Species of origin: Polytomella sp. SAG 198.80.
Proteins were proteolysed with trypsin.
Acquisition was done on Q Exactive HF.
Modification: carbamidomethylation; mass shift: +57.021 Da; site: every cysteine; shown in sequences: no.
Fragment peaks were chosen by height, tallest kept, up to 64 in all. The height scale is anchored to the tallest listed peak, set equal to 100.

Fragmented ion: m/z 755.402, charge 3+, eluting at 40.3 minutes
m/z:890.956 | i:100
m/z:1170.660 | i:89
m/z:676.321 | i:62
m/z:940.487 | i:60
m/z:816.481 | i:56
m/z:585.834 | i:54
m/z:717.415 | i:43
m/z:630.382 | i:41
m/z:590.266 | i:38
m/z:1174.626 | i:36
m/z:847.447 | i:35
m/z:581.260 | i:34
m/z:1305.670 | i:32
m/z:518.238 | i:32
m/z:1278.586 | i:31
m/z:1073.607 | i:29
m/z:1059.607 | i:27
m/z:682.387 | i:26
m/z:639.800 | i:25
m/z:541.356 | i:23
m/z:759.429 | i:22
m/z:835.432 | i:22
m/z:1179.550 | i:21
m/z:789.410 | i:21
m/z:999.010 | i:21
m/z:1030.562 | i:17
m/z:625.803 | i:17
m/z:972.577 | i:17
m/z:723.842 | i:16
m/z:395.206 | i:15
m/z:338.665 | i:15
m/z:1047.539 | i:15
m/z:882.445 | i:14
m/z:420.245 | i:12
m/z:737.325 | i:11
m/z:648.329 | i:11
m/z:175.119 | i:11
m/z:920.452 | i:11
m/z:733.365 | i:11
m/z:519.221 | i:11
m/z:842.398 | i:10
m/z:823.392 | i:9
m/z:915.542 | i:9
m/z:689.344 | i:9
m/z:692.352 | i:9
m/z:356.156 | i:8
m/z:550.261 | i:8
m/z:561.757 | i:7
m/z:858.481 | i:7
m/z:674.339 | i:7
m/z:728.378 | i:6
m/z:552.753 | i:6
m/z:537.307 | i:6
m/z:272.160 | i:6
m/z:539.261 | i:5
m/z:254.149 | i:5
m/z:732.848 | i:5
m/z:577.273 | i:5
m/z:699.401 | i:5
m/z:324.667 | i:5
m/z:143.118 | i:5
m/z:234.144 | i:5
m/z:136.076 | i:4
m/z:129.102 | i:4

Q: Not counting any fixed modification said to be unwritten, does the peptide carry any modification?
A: None to report.

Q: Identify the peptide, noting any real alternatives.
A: GIPPVMGGHLMDSGVVSPISVSK, probability 99%

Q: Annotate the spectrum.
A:
* 234.144 = y2
* 420.245 = y4
* 630.382 = y6
* 717.415 = y7
* 816.481 = y8
* 915.542 = y9
* 972.577 = y10
* 1059.607 = y11
* 1174.626 = y12
* 1305.670 = y13
* 835.432 = y17²⁺
* 999.010 = y20²⁺
* 1047.539 = y21²⁺
* 129.102 = y1-H2O
* 699.401 = y7-H2O
* 143.118 = a2
* 539.261 = int(PPVMGG)

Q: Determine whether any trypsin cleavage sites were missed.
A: No missed sites.

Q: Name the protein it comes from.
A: 6-phosphogluconolactonase (PPAR00522_LOCUS5963, A0A7S0UUJ4, Polytomella parva), residues 59 to 81.

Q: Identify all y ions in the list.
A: y2, y4, y6, y7, y8, y9, y10, y11, y12, y13, y17, y20 and y21.

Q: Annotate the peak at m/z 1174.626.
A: m/z 1174.626 corresponds to y12, i.e. the last 12 residues (DSGVVSPISVSK), charge 1+.